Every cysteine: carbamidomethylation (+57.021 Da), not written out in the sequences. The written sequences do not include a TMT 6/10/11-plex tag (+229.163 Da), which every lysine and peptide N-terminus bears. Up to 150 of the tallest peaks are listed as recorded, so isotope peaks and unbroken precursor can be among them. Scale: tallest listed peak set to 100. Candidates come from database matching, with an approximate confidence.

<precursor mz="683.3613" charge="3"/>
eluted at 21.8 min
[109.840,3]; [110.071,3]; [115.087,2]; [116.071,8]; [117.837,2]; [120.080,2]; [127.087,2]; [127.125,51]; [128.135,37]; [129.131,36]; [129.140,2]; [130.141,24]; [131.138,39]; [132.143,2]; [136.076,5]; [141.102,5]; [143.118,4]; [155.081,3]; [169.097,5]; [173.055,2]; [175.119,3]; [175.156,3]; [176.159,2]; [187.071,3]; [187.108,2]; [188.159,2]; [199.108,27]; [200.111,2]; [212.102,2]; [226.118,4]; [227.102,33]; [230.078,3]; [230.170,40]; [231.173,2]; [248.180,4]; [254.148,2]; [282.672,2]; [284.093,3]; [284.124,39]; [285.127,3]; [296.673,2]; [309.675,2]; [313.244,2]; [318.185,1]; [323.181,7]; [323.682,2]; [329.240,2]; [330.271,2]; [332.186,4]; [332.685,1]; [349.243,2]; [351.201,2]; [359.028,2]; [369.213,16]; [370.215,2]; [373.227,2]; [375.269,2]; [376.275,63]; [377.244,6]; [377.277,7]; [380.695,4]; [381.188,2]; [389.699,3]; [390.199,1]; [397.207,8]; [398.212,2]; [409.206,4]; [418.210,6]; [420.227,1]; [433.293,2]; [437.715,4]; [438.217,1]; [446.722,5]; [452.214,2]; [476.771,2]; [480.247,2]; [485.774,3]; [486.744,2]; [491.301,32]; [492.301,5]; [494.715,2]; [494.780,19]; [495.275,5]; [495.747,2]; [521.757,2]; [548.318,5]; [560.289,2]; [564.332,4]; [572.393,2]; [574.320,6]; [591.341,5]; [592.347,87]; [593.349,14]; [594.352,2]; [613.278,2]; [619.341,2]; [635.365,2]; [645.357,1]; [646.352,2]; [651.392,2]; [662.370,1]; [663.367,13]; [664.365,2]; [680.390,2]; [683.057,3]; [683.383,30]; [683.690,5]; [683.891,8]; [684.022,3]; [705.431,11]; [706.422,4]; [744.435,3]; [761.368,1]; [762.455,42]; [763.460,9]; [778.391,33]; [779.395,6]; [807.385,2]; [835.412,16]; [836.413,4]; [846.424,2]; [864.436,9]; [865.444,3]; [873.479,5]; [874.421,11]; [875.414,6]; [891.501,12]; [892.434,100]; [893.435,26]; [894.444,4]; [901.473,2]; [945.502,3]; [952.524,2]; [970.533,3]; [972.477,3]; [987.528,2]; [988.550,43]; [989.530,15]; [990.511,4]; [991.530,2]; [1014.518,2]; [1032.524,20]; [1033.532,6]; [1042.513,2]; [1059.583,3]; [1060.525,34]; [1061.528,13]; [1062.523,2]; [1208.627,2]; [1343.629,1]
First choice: FNTAN[+0.9840]GGPAPEGITDK
Certainty: very strong
Elemental formula: C84[13C]8H144N20[15N]2O30
Calculated monoisotopic mass: 2047.0628 Da
Precursor error: -0.3 ppm
Backbone bonds with an ion: 12 of 15
Observed mass: 2047.062 Da
Order taken from the database: F1-A4
Annotated peaks:
ion	m/z
Imm-F	120.080
internal-GP-28	127.087
reporter	127.125
reporter	128.135
reporter	129.131
reporter	129.140
reporter	130.141
reporter	131.138
reporter isotope	132.143
internal-PA-28	141.102
internal-GP	155.081
internal-PA	169.097
internal-N[+0.9840]G	173.055
internal-AN[+0.9840]	187.071
internal-PE-28	199.108
internal-PE-28 isotope	200.111
internal-GGP	212.102
internal-GPA	226.118
internal-PE	227.102
internal-N[+0.9840]GG	230.078
whole tag	230.170
whole tag isotope	231.173
internal-PEG	284.124
internal-PEG isotope	285.127
y3^2	296.673
a1	349.243
y1	376.275
y1 isotope	377.277
internal-PEGI	397.207
internal-PEGI isotope	398.212
internal-PAPEG	452.214
y7-18^2	485.774
y2	491.301
y2 isotope	492.301
y7^2	494.780
a3	564.332
b3-18	574.320
y3	592.347
y3 isotope	593.349
y3 2nd isotope	594.352
internal-PEGITD	613.278
b4-18	645.357
b4	663.367
b4 isotope	664.365
y4	705.431
y5-18	744.435
b5-17	761.368
y5	762.455
y5 isotope	763.460
b5	778.391
b5 isotope	779.395
b6	835.412
b6 isotope	836.413
a7	864.436
a7 isotope	865.444
y6-18	873.479
b7-18	874.421
b7-17	875.414
y6	891.501
b7	892.434
b7 isotope	893.435
b7 2nd isotope	894.444
y7-18	970.533
y7	988.550
a9	1032.524
a9 isotope	1033.532
b9-18	1042.513
y8	1059.583
b9	1060.525
b9 isotope	1061.528
b9 2nd isotope	1062.523
b12	1343.629

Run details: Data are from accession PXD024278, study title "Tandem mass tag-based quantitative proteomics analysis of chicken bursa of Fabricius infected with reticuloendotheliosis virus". Derived from Gallus gallus. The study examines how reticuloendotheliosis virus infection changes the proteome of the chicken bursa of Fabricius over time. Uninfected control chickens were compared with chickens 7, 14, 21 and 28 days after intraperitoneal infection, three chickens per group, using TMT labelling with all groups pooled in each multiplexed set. The sample: strain: specific-pathogen-free chicken; material: bursa of Fabricius; fraction: 5. Proteins were digested with trypsin. Tandem mass spectra were obtained on Q Exactive Plus by means of HCD fragmentation.